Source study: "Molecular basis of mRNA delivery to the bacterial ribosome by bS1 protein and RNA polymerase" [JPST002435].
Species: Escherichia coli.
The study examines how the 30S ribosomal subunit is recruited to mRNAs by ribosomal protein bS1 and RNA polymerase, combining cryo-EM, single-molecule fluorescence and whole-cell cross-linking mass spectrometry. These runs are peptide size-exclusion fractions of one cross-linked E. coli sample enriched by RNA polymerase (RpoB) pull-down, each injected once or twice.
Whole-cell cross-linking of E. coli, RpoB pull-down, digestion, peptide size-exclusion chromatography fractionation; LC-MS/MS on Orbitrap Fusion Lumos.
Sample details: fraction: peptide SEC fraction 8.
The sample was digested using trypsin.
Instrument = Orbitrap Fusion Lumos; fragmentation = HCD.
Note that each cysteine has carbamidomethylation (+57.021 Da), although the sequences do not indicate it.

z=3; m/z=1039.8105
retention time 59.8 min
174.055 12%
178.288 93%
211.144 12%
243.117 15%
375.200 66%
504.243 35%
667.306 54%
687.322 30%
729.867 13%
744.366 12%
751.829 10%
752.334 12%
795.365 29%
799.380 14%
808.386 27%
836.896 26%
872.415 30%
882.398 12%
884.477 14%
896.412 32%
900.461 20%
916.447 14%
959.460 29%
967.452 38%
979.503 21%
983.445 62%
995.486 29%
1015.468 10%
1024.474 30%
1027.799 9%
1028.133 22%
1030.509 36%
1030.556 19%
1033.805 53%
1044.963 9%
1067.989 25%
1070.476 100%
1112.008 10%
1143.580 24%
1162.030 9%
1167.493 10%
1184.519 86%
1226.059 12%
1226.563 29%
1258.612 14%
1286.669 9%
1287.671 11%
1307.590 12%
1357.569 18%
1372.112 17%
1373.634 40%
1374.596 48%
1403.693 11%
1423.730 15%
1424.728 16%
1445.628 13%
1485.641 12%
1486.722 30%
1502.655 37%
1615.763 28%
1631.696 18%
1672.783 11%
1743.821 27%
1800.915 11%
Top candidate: FGSSISGSHVAIDDIEGAW[Trp->Kynurenin]NSSTQYEGGNK
Posterior probability: 0.90
Modified residues: oxidation to kynurenine on W19
Chemical formula: C132H197N37O51
Explained intensity: 73%
Cleavages seen: 16 of 29
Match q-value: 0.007
Taxon: Escherichia coli
Stretches of unproven order: F1-V10, A11-I12, G27-K30
Fragment assignments:
  1070.476 y10
  1184.519 y11
  375.200 y4
  983.445 y9
  667.306 y6
  1033.805 precursor-H2O³⁺
  1374.596 y12
  1373.634 b14
  967.452 b19²⁺
  1502.655 y14
  504.243 y5
  896.412 y8
  687.322 b14²⁺
  1024.474 b20²⁺
  1486.722 b15
  872.415 b18²⁺
  1226.563 b24²⁺ isotope
  795.365 y7
  959.460 b10
  1615.763 b16
  1743.821 b18
  808.386 b16²⁺
  836.896 b17²⁺
  1067.989 b21²⁺
  1143.580 b12
  1357.569 y12-NH3
  1631.696 y15
  1372.112 b26²⁺
  1258.612 b13
  799.380 b16-H2O²⁺
  1445.628 y13
  752.334 y14²⁺ isotope
  1307.590 b25²⁺
  1485.641 y14-NH3
  1226.059 b24²⁺
  1672.783 b17
  1015.468 b20-H2O²⁺
  1167.493 y11-NH3
  751.829 y14²⁺
  1162.030 b23²⁺